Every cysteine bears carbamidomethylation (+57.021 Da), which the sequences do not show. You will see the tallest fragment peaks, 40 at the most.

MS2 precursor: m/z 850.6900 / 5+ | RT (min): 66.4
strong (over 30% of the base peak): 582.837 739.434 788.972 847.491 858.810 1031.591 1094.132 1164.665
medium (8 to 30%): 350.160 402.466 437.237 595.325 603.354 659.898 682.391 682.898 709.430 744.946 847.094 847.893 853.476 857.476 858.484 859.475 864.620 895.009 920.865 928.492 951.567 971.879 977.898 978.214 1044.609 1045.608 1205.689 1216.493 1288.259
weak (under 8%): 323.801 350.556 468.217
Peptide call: LGFSFVRITALLVAGSRLWVGTGNGVVISIPLTETVVLHR with an M+1 precursor (likely) / LGFSFVRITALLVAGSRLWVGTGN[Deamidated]GVVISIPLTETVVLHR (long shot)
A deamidated peptide is hard to tell from a heavier isotope of the unmodified one.
Annotated peaks, assuming the first:
| m/z | ion |
|---|---|
| 788.972 | y14++ |
| 1094.132 | b20++ |
| 1164.665 | y10 |
| 582.837 | y10++ |
| 739.434 | y13++ |
| 1031.591 | y20++ |
| 682.898 | y12++ |
| 603.354 | b11++ |
| 920.865 | y26+++ |
| 847.094 | parent-NH3^5 |
| 1044.609 | b19++ |
| 659.898 | b12++ |
| 1205.689 | b11 |
| 858.484 | b25+++ |
| 951.567 | b18++ |
| 709.430 | b13++ |
| 853.476 | y7 |
| 744.946 | b14++ |

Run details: Sample: Homo sapiens. Proteins were digested with trypsin. Fragmentation was done with HCD.